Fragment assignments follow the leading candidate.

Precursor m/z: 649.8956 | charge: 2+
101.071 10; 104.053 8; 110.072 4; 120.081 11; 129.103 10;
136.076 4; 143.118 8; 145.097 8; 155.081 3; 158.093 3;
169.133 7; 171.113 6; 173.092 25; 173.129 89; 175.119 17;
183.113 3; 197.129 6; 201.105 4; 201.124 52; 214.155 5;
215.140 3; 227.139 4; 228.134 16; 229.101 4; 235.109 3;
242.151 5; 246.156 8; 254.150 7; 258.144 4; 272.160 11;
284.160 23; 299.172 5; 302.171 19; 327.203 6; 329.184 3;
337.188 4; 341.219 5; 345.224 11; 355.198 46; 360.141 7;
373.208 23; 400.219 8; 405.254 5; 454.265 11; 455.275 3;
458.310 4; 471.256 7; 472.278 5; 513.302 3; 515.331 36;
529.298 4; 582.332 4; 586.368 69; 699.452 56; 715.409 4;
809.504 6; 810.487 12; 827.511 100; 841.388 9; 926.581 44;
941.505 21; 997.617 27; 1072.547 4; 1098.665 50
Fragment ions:
mz,ion
827.511,y8
173.129,a2
586.368,y6
699.452,y7
201.124,b2
1098.665,y11
355.198,b4-H2O
926.581,y9
515.331,y5
997.617,y10
173.092,internal TA
373.208,b4
284.160,b3-H2O
302.171,b3
175.119,y1
228.134,internal VQ
810.487,y8-NH3
345.224,y3
454.265,b5-H2O
272.160,internal VTA
101.071,immonium Q
246.156,y2
400.219,internal TAVQ
145.097,internal TA-CO
143.118,internal AV-CO
254.150,internal VTA-H2O
171.113,internal AV
299.172,internal AVQ
242.151,internal QI
472.278,b5
214.155,internal QI-CO
341.219,internal VQI
458.310,y4
183.113,b2-H2O
158.093,y1-NH3
155.081,internal TA-H2O
Proposed sequence: TVTAVQIAGLVAR [99%]
Molecular formula: C57H103N17O17
Precursor error: +3.7 ppm
Share of listed intensity explained: 84%
Cleavages seen: 11 of 12
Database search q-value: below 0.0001
Measured neutral mass: 1297.777 Da
Order taken from the database: T1-V2

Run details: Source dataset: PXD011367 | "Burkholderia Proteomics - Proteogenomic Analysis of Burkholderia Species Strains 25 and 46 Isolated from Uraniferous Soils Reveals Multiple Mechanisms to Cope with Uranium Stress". Source species: Burkholderia sp. H5.7(2011). Experimental condition: strain: SRS-46; genome: SAMN08567954; material: cells; treatment: untreated (no uranium); dose: 0 µM uranium; time: 1 day; medium: 4 M medium with 0.04% yeast extract. The digest was prepared with trypsin. Mass spectrometer used: Q Exactive.